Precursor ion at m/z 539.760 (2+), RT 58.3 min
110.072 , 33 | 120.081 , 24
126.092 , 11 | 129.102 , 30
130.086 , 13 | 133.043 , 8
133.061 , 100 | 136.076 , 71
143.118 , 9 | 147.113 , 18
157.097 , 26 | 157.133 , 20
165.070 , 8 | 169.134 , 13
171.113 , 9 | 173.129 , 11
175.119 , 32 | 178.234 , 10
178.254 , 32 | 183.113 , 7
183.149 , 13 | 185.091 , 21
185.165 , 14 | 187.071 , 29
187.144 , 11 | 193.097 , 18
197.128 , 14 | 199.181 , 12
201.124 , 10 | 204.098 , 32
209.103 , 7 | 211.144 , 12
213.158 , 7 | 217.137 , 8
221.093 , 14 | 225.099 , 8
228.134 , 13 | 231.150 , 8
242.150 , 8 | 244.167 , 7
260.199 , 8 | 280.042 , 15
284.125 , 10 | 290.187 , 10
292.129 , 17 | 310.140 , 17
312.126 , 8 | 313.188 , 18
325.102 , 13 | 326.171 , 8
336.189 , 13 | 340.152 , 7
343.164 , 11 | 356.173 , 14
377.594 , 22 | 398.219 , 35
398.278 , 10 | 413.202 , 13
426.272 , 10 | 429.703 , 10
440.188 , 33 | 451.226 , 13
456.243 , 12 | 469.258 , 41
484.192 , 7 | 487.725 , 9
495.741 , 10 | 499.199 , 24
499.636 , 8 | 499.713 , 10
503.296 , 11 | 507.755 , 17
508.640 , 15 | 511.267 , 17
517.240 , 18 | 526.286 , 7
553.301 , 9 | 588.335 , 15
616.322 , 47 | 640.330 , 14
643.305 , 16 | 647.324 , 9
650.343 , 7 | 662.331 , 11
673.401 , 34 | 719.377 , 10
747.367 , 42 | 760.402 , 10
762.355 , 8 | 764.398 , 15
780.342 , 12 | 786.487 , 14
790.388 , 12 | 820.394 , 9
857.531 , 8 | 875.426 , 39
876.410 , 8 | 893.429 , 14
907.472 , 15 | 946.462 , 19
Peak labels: y1 133.061 | y2 204.098 | b3 398.219 | b4 469.258 | b5 616.322 | b6 747.367 | b7 875.426 | b8 946.462 | y2-NH3 187.071 | b7-NH3 2+ 429.703 | internal FHA 356.173 | immonium H 110.072 | immonium F 120.081
Assignment: LFHAFMQAN
P(correct): 99%
Could also be: none close
PTMs: none
Formula: C50H71N13O12S
Share of listed intensity explained: 28%
Bond coverage: 6 of 8
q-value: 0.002
Specificity: one end was not made by the enzyme

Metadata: The sample is from Moorella thermoacetica ATCC 39073. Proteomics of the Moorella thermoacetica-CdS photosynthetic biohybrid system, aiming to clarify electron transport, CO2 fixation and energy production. The sample: strain: ATCC 39073. Peptides were generated by digestion with trypsin. The peptide ions were fragmented by HCD; the mass spectrometer was Orbitrap Fusion Lumos.